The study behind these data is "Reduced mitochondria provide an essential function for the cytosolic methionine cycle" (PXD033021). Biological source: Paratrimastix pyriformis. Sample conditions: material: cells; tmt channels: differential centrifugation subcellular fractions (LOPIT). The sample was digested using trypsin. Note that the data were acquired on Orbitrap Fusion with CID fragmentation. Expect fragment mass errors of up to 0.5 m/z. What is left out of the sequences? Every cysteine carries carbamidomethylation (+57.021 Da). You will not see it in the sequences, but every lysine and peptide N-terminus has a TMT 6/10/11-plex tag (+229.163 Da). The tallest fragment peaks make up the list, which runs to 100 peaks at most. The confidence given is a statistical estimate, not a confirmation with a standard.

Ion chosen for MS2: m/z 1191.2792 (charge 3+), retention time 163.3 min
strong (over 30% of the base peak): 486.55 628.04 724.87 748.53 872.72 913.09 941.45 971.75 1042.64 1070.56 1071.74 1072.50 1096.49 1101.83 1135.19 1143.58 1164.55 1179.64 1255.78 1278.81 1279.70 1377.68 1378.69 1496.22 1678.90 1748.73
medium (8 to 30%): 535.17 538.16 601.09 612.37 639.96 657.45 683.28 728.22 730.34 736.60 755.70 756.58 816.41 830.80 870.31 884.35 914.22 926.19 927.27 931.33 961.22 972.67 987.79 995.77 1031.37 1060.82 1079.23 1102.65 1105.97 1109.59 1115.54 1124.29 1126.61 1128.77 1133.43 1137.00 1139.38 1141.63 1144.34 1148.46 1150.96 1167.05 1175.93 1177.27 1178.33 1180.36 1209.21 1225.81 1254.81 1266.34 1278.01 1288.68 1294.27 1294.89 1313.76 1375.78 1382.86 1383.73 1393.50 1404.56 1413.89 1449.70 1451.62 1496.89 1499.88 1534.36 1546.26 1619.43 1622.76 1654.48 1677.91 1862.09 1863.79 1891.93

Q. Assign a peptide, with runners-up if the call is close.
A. {"VEAAGTNVVALQLSQLANDAVVHTGECIFCR": 0.99}

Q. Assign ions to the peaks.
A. 884.35 -> y6, 941.45 -> y7 +G, 1042.64 -> y8 +T, 1179.64 -> y9 +H, 1278.81 -> y10 +V, 639.96 -> y10 2+, 1377.68 -> y11 +V, 1677.91 -> y14 +NDA, 1748.73 -> y15 +A, 1862.09 -> y16 +L, 995.77 -> y17 2+ +Q, 1622.76 -> y30 2+, 657.45 -> b5, 872.72 -> b7 +TN, 971.75 -> b8 +V, 1070.56 -> b9 +V, 1141.63 -> b10 +A, 1254.81 -> b11 +L, 1382.86 -> b12 +Q, 1496.22 -> b13 +L, 1546.26 -> b28 2+, 1619.43 -> b29 2+ +F, 972.67 -> b8 M+1, 1071.74 -> b9 M+1, 1383.73 -> b12 M+1, 1678.90 -> y14 M+1